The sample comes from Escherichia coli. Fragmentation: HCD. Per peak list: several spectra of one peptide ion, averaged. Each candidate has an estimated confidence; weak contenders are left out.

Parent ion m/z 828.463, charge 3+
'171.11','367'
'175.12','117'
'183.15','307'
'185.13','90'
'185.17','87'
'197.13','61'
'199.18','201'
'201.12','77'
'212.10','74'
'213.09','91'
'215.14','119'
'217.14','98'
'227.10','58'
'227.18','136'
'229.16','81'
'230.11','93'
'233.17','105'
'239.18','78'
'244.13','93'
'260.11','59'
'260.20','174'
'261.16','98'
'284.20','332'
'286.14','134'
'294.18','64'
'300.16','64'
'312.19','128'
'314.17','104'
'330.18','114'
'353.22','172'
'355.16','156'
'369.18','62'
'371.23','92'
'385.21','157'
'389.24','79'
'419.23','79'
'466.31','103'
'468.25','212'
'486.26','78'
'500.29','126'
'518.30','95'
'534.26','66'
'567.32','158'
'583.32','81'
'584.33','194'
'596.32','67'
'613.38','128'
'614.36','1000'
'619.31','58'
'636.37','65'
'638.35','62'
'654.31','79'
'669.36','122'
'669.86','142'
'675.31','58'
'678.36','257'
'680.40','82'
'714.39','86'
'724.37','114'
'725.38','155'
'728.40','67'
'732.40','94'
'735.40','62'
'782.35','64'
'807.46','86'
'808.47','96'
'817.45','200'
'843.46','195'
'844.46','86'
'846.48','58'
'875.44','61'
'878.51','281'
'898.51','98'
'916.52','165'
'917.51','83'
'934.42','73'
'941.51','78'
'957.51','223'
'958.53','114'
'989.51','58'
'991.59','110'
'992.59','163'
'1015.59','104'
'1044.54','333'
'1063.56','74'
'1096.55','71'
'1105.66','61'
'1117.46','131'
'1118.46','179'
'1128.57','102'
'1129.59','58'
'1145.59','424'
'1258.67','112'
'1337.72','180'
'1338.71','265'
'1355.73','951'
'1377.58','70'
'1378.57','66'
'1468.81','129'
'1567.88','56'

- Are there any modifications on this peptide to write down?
  The answer is no.

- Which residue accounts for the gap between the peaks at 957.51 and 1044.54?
  The gap amounts to 87.03; the matching residue is serine (S) at residue mass 87.03.

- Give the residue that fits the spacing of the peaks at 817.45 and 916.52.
  Gap of 99.07 observed, consistent with residue mass 99.07 for valine (V).

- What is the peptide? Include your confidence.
  AVIFSIADVVLPLTSNTQPQELK
Probability: 99%
Other contenders: n/a

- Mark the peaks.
  y2	260.20
y3	389.24
y5	614.36
y7	843.46
y8	957.51
y9	1044.54
y10	1145.59
y11	1258.67
y12	1355.73
y12^2+	678.36
y13	1468.81
y14	1567.88
b2	171.11
b3	284.20
b5	518.30
b8	817.45
b9	916.52
b10	1015.59
y3-H2O	371.23
y6-NH3	725.38
y12-H2O	1337.72
y12-NH3	1338.71
y12-H2O^2+	669.36
y12-NH3^2+	669.86
b5-H2O	500.29
b6-H2O	613.38
b9-H2O	898.51
internal-IA	185.13
internal-LT-H2O	197.13
internal-SI	201.12
internal-TQ-H2O	212.10
internal-LT	215.14
internal-TQ	230.11
internal-IF-CO	233.17
internal-IF	261.16
internal-ADV	286.14
internal-PLT-H2O	294.18
internal-IAD	300.16
internal-PLT	312.19
internal-DVV	314.17
internal-PQE	355.16
internal-ADVV	385.21
internal-FSIA	419.23
internal-PQEL	468.25
y7 isotope	844.46
b9 isotope	917.51
y8 isotope	958.53